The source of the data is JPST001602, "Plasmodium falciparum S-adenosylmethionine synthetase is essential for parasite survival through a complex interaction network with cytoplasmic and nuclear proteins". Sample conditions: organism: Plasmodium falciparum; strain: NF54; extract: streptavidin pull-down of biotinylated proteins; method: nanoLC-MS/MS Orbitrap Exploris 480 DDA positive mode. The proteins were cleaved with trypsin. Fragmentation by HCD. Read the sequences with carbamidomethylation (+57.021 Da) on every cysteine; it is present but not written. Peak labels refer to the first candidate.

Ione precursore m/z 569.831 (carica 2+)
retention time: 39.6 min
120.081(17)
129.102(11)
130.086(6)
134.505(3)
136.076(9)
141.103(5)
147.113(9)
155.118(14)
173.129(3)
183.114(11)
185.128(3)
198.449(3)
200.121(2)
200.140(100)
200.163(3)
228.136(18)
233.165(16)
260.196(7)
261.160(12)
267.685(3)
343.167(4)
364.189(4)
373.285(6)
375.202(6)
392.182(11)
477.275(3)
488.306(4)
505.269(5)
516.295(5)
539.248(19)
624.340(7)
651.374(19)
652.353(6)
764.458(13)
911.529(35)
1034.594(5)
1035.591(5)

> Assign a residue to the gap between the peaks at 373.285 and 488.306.
A residue mass of 115.027, that of aspartate (D), matches the observed gap of 115.021.

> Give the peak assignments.
120.08 immonium F
129.10 y1-H2O
130.09 y1-NH3
136.08 immonium Y
147.11 y1
200.14 a2
228.14 b2
233.17 internal IF-CO
260.20 y2
261.16 internal IF
373.29 y3
375.20 b3
392.18 internal IYD
488.31 y4
505.27 internal IYDI
539.25 internal FIYD
651.37 y5
764.46 y6
911.53 y7

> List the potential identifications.
NIFIYDIIK, probability 0.99

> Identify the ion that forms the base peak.
The signal at m/z 200.140 corresponds to a2, namely the first 2 residues (NI), charge 1+, minus CO.

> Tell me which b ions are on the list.
b2 and b3.